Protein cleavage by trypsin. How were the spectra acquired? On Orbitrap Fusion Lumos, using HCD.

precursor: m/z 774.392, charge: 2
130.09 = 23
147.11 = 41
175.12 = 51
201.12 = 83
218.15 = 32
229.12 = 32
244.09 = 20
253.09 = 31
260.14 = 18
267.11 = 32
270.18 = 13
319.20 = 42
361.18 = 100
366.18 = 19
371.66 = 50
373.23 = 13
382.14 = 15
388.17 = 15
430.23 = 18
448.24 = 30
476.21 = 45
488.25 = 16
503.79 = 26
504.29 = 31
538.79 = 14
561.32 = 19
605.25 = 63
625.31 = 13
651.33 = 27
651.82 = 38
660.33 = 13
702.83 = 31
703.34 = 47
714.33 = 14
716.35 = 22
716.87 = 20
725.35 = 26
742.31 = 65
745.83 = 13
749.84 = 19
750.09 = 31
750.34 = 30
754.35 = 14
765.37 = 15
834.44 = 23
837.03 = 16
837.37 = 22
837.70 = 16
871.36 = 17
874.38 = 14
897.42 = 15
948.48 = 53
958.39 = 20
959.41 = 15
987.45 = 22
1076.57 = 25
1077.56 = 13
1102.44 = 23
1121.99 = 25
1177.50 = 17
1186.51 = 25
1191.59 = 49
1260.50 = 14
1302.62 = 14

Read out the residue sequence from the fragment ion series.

The precursor at m/z 774.392, charge 2+, has a neutral mass of 1546.769 Da.

y ions, from the C-terminus, starting at water plus a proton (19.018):
y1 147.11: +128.09 = K
y2 218.15: +71.04 = A
y3 319.20: +101.05 = T
y4 448.24: +129.04 = E
y5 561.32: +113.08 = L/I
y7 834.44: +273.12 = a gap (could be C(+57.02) + L/I, or S + W, in either order)
y8 948.48: +114.04 = N
y9 1076.57: +128.09 = K
y10 1191.59: +115.02 = D
Interval from the last y ion to the full peptide (MH+): 356.19 = a gap (residues unknown)

b ions: N-terminus first, starting mass one proton (1.007):
b2 229.12: +228.11 = a gap (could be D + L/I, or E + V, or M + P, in either order)
b ion 714.33: +485.21 = a gap (residues unknown)
b ion 874.38: +160.05 = C(+57.02)
b ion 987.45: +113.07 = L/I

The complement of y 1191.59 lies 128.07 from b 229.12: Q

So far the sequence reads [228.11]QDKNC[+57.0215]LLETAK, with masses in place of the unread parts. Any L could be I.

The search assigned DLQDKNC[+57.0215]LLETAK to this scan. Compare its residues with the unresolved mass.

DL weighs 228.111, for the gap of 228.11.
The peptide's calculated mass is 1546.766 Da.

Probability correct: 0.99
Peak assignments: y1-NH3+ at 130.09, y1+ at 147.11, a2+ at 201.12, y2+ at 218.15, b2+ at 229.12, y3+ at 319.20, int(NC[+57.0215]L) at 388.17, y4-H2O+ at 430.23, y4+ at 448.24, y9++ at 538.79, y5+ at 561.32, y11-H2O++ at 651.33, y11-NH3++ at 651.82, y11++ at 660.33, b6+ at 714.33, y12++ at 716.87, precursor-H2O++ at 765.37, y7+ at 834.44, b7+ at 874.38, y8+ at 948.48, b8+ at 987.45, y9+ at 1076.57, y10+ at 1191.59, y11-NH3+ at 1302.62